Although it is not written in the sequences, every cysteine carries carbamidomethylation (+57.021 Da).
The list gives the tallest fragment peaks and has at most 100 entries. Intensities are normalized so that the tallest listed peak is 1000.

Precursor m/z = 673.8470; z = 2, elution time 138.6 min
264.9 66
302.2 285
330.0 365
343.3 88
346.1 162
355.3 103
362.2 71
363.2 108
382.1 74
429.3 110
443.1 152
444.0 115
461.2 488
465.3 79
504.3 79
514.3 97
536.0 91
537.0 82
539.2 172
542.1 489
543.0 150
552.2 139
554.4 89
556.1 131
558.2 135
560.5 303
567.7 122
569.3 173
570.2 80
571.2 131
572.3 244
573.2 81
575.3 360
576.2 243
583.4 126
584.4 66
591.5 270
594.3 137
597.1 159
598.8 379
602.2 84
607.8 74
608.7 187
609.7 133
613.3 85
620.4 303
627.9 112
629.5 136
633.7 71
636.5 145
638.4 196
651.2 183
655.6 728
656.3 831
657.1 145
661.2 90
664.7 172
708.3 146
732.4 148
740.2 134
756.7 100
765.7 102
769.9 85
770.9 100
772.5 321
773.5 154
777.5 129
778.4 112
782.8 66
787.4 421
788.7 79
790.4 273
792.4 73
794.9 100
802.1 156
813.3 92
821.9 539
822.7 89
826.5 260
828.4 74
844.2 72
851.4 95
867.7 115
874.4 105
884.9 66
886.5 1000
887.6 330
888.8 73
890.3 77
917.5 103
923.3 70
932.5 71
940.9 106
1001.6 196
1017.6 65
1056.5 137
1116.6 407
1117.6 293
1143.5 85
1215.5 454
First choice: EYPGQVLVDDVL
Confidence: 0.99
Mods: none
Molecular formula: C61H95N13O21
Monoisotopic mass: 1345.6765 Da
Error: +2.2 ppm
Matched intensity: 32%
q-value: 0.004
Species: Homo sapiens
Neutral mass: 1345.679 Da
Order not shown by the fragments: E1-Q5, V6-L7
Peak labels:
a3 362.2
b4-18 429.3
y4 461.2
b5-17 558.2
y5 560.5
b5 575.3
b6-18 656.3
y7 772.5
y7 isotope 773.5
b7 787.4
b8 886.5
b8 isotope 887.6
b9 1001.6
b10 1116.6
b10 isotope 1117.6
b11 1215.5

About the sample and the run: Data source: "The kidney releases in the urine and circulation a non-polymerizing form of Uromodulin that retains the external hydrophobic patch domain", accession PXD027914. Taxon: Homo sapiens. Sample conditions: method: Orbitrap Fusion Lumos, chymotrypsin digest, CID. Digest: chymotrypsin. Ion dissociation was performed by CID. Fragment m/z values are accurate only to about 0.5.